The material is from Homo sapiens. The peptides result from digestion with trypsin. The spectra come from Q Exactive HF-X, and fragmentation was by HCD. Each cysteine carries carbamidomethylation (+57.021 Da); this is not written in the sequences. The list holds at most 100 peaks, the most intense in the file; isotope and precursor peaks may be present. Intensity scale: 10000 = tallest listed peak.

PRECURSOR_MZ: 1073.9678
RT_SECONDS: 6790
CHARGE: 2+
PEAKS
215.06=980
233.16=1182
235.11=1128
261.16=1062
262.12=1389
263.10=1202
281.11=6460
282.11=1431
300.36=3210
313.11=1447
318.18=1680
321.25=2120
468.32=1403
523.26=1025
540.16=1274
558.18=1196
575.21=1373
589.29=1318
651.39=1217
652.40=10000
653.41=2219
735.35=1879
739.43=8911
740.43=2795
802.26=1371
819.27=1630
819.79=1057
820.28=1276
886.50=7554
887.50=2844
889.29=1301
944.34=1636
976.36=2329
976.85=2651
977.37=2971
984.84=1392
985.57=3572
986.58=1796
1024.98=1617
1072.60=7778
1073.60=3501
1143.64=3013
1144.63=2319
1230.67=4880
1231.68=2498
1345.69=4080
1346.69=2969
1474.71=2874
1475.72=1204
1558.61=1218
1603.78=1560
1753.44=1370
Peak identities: 321.25: y3; 468.32: y4; 652.40: y6; 739.43: y7; 886.50: y8; 985.57: y9; 1143.64: y11; 1230.67: y12; 1345.69: y13; 1603.78: y15; 263.10: b2; 575.21: b5-98; 819.27: b7-98; 977.37: b9-98; 235.11: a2; 1024.98: precursor-98(2+); 318.18: int FGL; 653.41: y6 isotope; 740.43: y7 isotope; 820.28: b7-98 isotope; 887.50: y8 isotope; 986.58: y9 isotope; 1346.69: y13 isotope
Proposed sequence: FDS(+79.97)NEEDSASVFSPSFGLK(+4.03)
Probability correct: 99%
Alternatives: none found
Modified residues: phosphorylation on S3 and a SILAC label on K19
Elemental formula: C91H128[2H]4N21O37P
Mass error: +6.0 ppm
Share of listed intensity explained: 55%
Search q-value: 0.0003
From protein: DNA topoisomerase 2-beta (TOP2B, Q02880)
Protein positions: 1464-1482
Protein's organism: Homo sapiens
Precursor neutral mass: 2145.921 Da